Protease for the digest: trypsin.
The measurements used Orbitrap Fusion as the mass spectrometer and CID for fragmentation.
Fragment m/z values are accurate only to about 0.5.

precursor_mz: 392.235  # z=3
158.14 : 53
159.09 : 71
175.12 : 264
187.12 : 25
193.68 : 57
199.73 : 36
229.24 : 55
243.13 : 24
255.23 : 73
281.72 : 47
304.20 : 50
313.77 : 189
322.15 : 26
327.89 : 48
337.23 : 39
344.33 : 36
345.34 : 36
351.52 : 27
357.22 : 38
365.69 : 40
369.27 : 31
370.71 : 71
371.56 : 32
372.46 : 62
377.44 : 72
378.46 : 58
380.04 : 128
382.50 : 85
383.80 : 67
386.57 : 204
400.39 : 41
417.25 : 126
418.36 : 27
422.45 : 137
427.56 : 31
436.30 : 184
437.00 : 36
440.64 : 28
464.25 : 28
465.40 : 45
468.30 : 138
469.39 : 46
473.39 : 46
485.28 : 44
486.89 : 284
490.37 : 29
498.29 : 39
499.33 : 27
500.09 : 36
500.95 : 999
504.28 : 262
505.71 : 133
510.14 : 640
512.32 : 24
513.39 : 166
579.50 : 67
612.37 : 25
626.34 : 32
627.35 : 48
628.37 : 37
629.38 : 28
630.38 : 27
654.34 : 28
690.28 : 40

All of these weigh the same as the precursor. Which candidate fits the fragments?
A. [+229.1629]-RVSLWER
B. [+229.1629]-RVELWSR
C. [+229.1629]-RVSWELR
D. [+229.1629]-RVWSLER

The answer is [+229.1629]-RVWSLER, option D.

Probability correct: 99%
Fragment matches:
159.09 Imm-W
175.12 y1
304.20 y2
380.04 b4++
417.25 y3
418.36 y3 13C
436.30 b5++
468.30 b2-NH3
469.39 b2-NH3 13C
485.28 b2
500.95 b6++
504.28 y4
690.28 y5